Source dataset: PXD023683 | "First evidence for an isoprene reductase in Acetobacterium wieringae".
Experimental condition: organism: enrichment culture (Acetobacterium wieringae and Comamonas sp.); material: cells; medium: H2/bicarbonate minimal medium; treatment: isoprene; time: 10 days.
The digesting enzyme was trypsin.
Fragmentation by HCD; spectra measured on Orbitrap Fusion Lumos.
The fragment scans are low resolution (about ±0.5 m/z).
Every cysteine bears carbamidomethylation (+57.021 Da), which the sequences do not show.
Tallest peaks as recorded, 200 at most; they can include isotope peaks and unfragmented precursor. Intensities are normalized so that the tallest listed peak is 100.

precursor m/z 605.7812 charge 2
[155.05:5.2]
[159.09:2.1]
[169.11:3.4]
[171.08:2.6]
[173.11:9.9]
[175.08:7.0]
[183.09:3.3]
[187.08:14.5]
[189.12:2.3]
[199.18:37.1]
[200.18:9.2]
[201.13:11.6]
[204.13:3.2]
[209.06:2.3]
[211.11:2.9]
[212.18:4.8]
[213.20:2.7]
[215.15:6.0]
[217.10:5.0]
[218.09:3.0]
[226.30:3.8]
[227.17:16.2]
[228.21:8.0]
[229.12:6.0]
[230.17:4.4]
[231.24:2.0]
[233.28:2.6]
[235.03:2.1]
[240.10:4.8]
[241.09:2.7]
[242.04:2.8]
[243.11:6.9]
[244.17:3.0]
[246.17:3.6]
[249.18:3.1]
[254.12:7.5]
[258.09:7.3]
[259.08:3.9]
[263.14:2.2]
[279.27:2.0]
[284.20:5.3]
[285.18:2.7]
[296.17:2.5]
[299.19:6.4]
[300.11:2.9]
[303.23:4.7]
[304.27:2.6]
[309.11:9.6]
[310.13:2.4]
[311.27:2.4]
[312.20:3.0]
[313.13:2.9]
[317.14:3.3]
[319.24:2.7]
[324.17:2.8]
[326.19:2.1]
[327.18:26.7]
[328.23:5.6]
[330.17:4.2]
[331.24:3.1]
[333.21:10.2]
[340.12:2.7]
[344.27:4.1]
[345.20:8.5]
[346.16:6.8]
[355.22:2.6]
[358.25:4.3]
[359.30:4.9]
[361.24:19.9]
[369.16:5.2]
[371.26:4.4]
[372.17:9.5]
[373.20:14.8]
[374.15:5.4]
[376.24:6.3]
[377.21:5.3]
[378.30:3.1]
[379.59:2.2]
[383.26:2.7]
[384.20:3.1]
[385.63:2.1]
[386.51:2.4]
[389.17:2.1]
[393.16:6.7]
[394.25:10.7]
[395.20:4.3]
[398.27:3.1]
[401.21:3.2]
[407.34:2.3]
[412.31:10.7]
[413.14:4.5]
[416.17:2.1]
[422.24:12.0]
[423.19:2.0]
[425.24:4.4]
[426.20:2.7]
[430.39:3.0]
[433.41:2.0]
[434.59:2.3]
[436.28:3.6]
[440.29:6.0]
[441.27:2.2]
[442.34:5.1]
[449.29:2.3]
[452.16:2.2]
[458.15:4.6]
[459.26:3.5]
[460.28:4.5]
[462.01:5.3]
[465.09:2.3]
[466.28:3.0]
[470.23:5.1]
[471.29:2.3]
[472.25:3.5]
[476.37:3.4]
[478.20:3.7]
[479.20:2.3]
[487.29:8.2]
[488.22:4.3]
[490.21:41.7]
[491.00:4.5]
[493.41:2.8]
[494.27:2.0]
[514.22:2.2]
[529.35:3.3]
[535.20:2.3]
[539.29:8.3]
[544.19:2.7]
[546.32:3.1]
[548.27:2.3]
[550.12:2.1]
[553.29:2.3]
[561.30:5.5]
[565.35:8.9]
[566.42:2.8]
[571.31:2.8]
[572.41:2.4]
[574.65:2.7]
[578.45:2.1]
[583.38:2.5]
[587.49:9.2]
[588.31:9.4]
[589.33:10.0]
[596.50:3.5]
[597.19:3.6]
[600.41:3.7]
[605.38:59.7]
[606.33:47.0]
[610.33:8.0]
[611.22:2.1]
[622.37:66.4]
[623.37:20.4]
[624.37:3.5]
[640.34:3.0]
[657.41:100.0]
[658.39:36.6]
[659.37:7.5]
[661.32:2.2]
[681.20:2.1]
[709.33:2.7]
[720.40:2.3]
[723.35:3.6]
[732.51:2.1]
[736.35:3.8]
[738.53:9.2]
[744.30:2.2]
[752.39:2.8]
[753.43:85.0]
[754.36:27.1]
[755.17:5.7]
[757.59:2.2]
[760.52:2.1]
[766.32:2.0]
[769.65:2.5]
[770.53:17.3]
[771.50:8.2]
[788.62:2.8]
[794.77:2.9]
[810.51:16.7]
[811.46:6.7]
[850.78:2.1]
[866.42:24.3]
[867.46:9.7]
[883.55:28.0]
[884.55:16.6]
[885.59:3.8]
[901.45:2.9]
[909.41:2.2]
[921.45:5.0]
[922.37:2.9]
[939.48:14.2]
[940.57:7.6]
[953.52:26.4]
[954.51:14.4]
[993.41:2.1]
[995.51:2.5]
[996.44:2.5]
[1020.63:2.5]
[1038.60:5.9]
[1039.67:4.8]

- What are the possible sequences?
  #1 EGASIMGSTMAR (firm)

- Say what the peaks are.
  159.09 a2
169.11 b2-H2O
187.08 b2
246.17 y2
327.18 b4-H2O
345.20 b4
440.29 b5-H2O
441.27 b5-H2O M+1
565.35 y5
566.42 y5 M+1
571.31 b6-H2O
589.33 b6
622.37 y6
623.37 y6 M+1
753.43 y7
754.36 y7 M+1
866.42 y8
867.46 y8 M+1
953.52 y9
954.51 y9 M+1

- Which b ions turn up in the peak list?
  b2, b4 and b6.

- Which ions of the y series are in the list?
  y2, y5, y6, y7, y8 and y9.

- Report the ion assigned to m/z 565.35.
  Assignment for m/z 565.35: y5, i.e. the last 5 residues (STMAR), charge 1+.

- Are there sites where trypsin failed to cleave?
  No.